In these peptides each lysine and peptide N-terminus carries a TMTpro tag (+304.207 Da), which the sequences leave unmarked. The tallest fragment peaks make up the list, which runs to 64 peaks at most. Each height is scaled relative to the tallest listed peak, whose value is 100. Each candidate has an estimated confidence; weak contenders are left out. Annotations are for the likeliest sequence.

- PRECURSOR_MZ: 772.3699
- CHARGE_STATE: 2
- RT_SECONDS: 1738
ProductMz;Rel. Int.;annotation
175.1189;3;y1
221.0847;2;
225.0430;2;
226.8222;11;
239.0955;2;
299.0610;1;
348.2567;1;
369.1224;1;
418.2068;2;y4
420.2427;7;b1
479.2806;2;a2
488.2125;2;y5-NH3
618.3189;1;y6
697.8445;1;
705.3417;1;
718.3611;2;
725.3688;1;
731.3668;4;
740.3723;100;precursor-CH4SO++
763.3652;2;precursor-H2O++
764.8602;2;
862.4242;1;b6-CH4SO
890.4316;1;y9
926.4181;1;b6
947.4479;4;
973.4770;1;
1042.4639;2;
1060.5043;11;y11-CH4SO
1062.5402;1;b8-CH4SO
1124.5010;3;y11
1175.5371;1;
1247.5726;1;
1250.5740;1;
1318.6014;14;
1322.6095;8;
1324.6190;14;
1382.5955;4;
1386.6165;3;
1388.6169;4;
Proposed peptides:
* DSM(+15.99)GQSLSGGER (prob. 90%)
Modified residues: oxidation on M3
Precursor mass error: -1.1 ppm
Share of listed intensity explained: 60%
Cleavages seen: 5 of 11
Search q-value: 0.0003
Observed mass: 1542.725 Da

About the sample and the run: The protease used was trypsin. These spectra were measured on Orbitrap Fusion Lumos.